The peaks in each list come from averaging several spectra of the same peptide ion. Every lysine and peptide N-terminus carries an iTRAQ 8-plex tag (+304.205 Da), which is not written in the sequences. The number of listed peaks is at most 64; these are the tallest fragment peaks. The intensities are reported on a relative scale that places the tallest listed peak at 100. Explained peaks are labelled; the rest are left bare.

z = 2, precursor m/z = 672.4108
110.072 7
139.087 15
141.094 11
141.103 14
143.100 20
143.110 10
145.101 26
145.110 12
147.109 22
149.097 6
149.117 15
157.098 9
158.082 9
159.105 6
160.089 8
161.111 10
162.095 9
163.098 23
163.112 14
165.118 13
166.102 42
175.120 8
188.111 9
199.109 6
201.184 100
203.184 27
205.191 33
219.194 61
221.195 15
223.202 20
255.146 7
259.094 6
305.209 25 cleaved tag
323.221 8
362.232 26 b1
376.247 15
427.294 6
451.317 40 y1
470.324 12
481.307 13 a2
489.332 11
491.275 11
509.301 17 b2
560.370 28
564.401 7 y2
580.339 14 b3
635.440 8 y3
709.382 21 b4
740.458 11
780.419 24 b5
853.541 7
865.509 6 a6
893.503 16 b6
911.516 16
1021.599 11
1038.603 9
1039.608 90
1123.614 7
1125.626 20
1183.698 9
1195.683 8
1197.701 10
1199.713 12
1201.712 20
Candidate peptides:
- GFAEAIK (99%)
Theoretical neutral mass: 1342.8070 Da | Intensity explained: 19% | Bonds covered: 6 of 6

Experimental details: Species sampled: Escherichia coli. Fragmentation = HCD.